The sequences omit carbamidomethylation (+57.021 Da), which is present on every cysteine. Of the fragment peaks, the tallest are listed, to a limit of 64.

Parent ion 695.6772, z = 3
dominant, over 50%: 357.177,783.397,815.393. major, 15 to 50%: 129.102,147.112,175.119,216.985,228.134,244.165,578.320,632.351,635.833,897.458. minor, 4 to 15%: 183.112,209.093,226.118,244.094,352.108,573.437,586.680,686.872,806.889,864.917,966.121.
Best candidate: LNEVPM[+15.9949]DDKDRPYHIAR, good
Molecular formula: C89H141N27O29S | Precursor mass error: -0.6 ppm | Explained intensity: 61% | Bonds covered: 6 of 16 | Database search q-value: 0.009 | Protein: Uncharacterized protein (H312_01427, A0A059F1T9) | Location: 335-351 | Precursor neutral mass: 2084.010 Da
Fragment annotation: y1 (175.12), b2 (228.13), internal NE (244.09), b3 (357.18), y9++ (578.32), y10++ (635.83), y13-CH4SO++ (783.40), y13-NH3++ (806.89), y13++ (815.39), y14++ (864.92)

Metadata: Species: Anncaliia algerae. The study sought new polar tube proteins of the microsporidian Anncaliia algerae. Polar tubes were purified from germinated spores, and their proteins were extracted in three ways (total extract, SDS extract, and sequential SDS then DTT extract) and identified by LC-MS/MS. Sample details: material: purified polar tubes from germinated spores; extract: 2.5% SDS extract. Proteolysis: trypsin. Spectra were recorded on Q Exactive HF using HCD fragmentation.